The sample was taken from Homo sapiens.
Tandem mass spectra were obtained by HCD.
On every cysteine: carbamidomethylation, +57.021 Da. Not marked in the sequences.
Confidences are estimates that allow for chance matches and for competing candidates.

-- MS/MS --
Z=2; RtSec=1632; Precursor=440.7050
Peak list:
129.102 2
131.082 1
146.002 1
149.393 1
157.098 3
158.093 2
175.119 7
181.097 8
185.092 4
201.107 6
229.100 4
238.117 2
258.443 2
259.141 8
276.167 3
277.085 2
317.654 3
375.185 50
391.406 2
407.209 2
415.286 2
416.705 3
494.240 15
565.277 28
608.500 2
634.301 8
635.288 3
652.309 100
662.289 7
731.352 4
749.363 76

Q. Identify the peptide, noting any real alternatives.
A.
* MPSASMTR	99%

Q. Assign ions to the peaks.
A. 157.098 -> int(PS-CO), 158.093 -> y1-NH3, 175.119 -> y1, 185.092 -> int(PS), 201.107 -> a2, 229.100 -> b2, 259.141 -> y2-NH3, 276.167 -> y2, 317.654 -> y6-H2O^2+, 375.185 -> y7^2+, 407.209 -> y3, 494.240 -> y4, 565.277 -> y5, 634.301 -> y6-H2O, 635.288 -> y6-NH3, 652.309 -> y6, 731.352 -> y7-H2O, 749.363 -> y7

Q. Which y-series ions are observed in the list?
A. y1, y2, y3, y4, y5, y6 and y7.

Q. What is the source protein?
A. Protein NDRG1 (NDRG1, Q92597), residues 315 to 322.

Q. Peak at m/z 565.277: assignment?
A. m/z 565.277 is labelled y5, which refers to the last 5 residues (ASMTR), charge 1+.